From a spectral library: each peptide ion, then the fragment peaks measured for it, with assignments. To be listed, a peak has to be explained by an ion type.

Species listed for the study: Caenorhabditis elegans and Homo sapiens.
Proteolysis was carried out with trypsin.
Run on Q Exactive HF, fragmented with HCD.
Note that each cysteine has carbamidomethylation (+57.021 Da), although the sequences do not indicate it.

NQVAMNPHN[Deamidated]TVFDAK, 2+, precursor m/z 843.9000
[
120.081=50 = imm F
129.102=386 = y1-H2O
130.087=164 = y1-NH3
147.113=307 = y1
200.139=99 = y2-H2O
201.123=76 = y2-NH3
207.124=49 = internal PH-CO
218.150=489 = y2
226.082=307 = b2-NH3
228.134=54 = internal QV
235.119=72 = internal PH
243.109=999 = b2
325.149=93 = b3-NH3
333.176=83 = y3
342.177=415 = b3
350.146=54 = internal PHN[Deamidated]
396.187=103 = b4-NH3
413.215=245 = b4
480.246=101 = y4
550.258=45 = internal PHN[Deamidated]TV
579.318=53 = y5
680.364=216 = y6
795.392=249 = y7
932.448=152 = y8
1029.502=360 = y9
1274.577=76 = y11
1345.623=147 = y12
1444.687=58 = y13
1469.642=46 = b13
]
Estimated probability: 99%